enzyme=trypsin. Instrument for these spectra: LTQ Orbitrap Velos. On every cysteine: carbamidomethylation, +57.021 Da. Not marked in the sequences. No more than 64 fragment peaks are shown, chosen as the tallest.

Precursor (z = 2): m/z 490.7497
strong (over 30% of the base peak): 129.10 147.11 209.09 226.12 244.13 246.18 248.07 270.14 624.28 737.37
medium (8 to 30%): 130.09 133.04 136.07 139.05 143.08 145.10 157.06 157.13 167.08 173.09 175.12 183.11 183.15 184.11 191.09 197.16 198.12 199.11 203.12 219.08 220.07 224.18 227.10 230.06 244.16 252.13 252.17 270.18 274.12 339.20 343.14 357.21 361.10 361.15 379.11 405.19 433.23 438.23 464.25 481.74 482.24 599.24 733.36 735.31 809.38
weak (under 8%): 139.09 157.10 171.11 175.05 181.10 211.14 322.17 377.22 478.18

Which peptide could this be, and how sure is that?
{"DKLCSMVK": "99%"}

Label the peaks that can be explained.
129.10 -> y_1-H2O; 737.37 -> y_6; 226.12 -> b_2-H2O; 624.28 -> y_5; 147.11 -> y_1; 244.13 -> b_2; 246.18 -> y_2; 130.09 -> y_1-NH3; 361.10 -> internal CSM-H2O; 433.23 -> y_7^2; 379.11 -> internal CSM; 339.20 -> b_3-H2O; 361.15 -> internal LCS; 357.21 -> b_3; 464.25 -> y_4; 343.14 -> internal LCS-H2O; 227.10 -> b_2-NH3; 481.74 -> p-H2O^2; 482.24 -> p-NH3^2; 735.31 -> b_6; 133.04 -> Imm-C(cam); 478.18 -> internal CSMV; 377.22 -> y_3

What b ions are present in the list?
b2, b3 and b6.

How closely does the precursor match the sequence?
Calculation gives m/z 490.7488, hence an error of +1.8 ppm.